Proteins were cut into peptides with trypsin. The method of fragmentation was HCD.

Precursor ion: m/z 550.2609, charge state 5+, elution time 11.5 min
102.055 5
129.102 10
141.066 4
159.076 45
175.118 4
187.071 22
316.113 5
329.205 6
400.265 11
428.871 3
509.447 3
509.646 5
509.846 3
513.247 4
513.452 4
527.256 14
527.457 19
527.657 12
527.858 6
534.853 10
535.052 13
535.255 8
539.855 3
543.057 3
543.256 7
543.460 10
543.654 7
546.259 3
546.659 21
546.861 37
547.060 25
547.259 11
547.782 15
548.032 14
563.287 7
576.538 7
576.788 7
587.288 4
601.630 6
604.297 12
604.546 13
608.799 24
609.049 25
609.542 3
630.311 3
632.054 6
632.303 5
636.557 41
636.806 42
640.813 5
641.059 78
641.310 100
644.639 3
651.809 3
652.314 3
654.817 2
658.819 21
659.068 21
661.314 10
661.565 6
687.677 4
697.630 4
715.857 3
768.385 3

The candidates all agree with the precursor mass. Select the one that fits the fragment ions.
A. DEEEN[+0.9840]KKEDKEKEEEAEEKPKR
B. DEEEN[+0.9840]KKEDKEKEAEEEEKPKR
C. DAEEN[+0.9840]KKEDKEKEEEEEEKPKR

Answer: C (DAEEN[+0.9840]KKEDKEKEEEEEEKPKR). b and y ion matches: 4 for A, 4 for B and 13 for C.

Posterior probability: 90%
Alternatives: DAEENKKEDKEKEEEEEEKPKR picked at isotope +1 - 10%
Explained peaks (first sequence): 102.055: E immonium | 159.076: a(2) | 175.118: y(1) | 187.071: b(2) | 316.113: b(3) | 329.205: y(5)^2 | 400.265: y(3) | 527.256: y(21)^5 | 527.457: y(21)^5 13C | 527.657: y(21)^5 13C2 | 527.858: y(21)^5 13C3 | 546.659: parent-H2O^5 | 546.861: parent-NH3^5 | 547.060: parent-NH3^5 13C | 547.259: parent-NH3^5 13C2 | 563.287: y(13)^3 | 587.288: y(9)^2 | 601.630: y(14)^3 | 644.639: y(15)^3 | 651.809: y(10)^2 | 652.314: y(10)^2 13C | 697.630: b(17)^3 | 715.857: y(11)^2 | 768.385: y(18)^3